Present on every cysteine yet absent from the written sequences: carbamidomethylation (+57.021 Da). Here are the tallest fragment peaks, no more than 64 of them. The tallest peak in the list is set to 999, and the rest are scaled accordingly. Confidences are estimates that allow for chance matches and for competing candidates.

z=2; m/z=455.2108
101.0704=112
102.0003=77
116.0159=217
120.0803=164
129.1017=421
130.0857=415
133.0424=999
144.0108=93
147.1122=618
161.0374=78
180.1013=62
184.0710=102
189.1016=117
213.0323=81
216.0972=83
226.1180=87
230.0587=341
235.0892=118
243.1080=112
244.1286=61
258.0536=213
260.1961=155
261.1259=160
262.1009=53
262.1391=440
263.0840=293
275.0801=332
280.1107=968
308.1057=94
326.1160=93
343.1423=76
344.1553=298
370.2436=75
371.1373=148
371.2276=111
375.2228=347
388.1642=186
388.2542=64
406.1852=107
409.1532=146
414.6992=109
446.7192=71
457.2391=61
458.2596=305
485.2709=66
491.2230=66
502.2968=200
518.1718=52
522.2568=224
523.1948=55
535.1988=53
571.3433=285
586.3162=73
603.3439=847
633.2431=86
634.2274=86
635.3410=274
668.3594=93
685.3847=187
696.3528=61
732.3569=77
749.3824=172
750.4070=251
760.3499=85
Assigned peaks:
* 133.0424 = a1
* 147.1122 = y1
* 262.1391 = y2
* 129.1017 = y1-H2O
* 130.0857 = y1-NH3
* 375.2228 = y3
* 275.0801 = b2
* 458.2596 = y4-CH4SO
* 571.3433 = y5-CH4SO
* 635.3410 = y5
* 522.2568 = y4
* 258.0536 = b2-NH3
* 685.3847 = y6-CH4SO
* 388.1642 = b3
* 749.3824 = y6
* 371.1373 = b3-NH3
* 732.3569 = y6-NH3
* 244.1286 = y2-H2O
* 535.1988 = b4
* 518.1718 = b4-NH3
Matches:
  CNLM(+15.99)LDK (confident)
Modifications: oxidation on M4
Chemical formula: C36H64N10O13S2
Explained intensity: 46%
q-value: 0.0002
Species: Flavobacterium johnsoniae
Observed mass: 908.407 Da
Probable second peptide in the scan: CFTNQIK, charge 2, m/z 455.72; its peaks: y2 260.1961, b2 308.1057, y3 388.2542, b3 409.1532, y4 502.2968, b4 523.1948, y5 603.3439, y6 750.4070

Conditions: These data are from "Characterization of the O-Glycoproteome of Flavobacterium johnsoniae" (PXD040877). Source species: Flavobacterium johnsoniae UW101. The protease used was trypsin. Recorded on Orbitrap Fusion Lumos.